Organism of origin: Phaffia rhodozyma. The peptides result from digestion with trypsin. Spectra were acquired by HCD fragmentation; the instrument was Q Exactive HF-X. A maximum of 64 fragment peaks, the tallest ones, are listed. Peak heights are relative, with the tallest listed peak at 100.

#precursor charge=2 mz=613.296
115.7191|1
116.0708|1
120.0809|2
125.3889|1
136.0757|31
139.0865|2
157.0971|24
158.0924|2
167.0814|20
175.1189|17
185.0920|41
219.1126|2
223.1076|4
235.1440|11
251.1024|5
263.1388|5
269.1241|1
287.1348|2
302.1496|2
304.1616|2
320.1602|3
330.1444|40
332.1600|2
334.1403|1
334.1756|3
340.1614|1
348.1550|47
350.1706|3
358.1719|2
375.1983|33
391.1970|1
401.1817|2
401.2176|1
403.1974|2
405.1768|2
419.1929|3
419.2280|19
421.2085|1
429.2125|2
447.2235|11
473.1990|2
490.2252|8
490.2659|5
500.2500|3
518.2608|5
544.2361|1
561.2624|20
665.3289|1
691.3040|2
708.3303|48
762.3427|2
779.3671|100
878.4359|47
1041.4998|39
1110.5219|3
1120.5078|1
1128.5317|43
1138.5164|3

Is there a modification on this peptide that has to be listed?
No reportable modification.

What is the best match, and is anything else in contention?
PSYVAFADAER [almost certain, 99%]

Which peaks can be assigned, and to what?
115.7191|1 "?"
116.0708|1 "?"
120.0809|2 "Imm-F"
125.3889|1 "?"
136.0757|31 "Imm-Y"
139.0865|2 "?"
157.0971|24 "a2"
158.0924|2 "y1-NH3"
167.0814|20 "b2-H2O"
175.1189|17 "y1"
185.0920|41 "b2"
219.1126|2 "internal-AF"
223.1076|4 "internal-SY-CO"
235.1440|11 "internal-YV-CO"
251.1024|5 "internal-SY"
263.1388|5 "internal-YV"
269.1241|1 "?"
287.1348|2 "y2-NH3"
302.1496|2 "?"
304.1616|2 "y2"
320.1602|3 "a3"
330.1444|40 "b3-H2O"
332.1600|2 "internal-SYV-H2O"
334.1403|1 "internal-FAD"
334.1756|3 "internal-YVA"
340.1614|1 "?"
348.1550|47 "b3"
350.1706|3 "internal-SYV"
358.1719|2 "y3-NH3"
375.1983|33 "y3"
391.1970|1 "?"
401.1817|2 "?"
401.2176|1 "?"
403.1974|2 "?"
405.1768|2 "internal-AFAD"
419.1929|3 "?"
419.2280|19 "a4"
421.2085|1 "internal-SYVA"
429.2125|2 "b4-H2O"
447.2235|11 "b4"
473.1990|2 "y4-NH3"
490.2252|8 "y4"
490.2659|5 "a5"
500.2500|3 "b5-H2O"
518.2608|5 "b5"
544.2361|1 "y5-NH3"
561.2624|20 "y5"
665.3289|1 "b6"
691.3040|2 "y6-NH3"
708.3303|48 "y6"
762.3427|2 "y7-NH3"
779.3671|100 "y7"
878.4359|47 "y8"
1041.4998|39 "y9"
1110.5219|3 "y10-H2O"
1120.5078|1 "?"
1128.5317|43 "y10"
1138.5164|3 "?"

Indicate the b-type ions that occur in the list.
b2, b3, b4, b5 and b6.

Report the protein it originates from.
non-chaperonin molecular chaperone ATPase (A0A0F7ST05), residues 43 to 53.

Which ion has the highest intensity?
Peak at m/z 779.3671, assigned y7: the last 7 residues (AFADAER), charge 1+.

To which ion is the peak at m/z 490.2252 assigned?
The annotation at m/z 490.2252 is y4, which stands for the last 4 residues (DAER), charge 1+.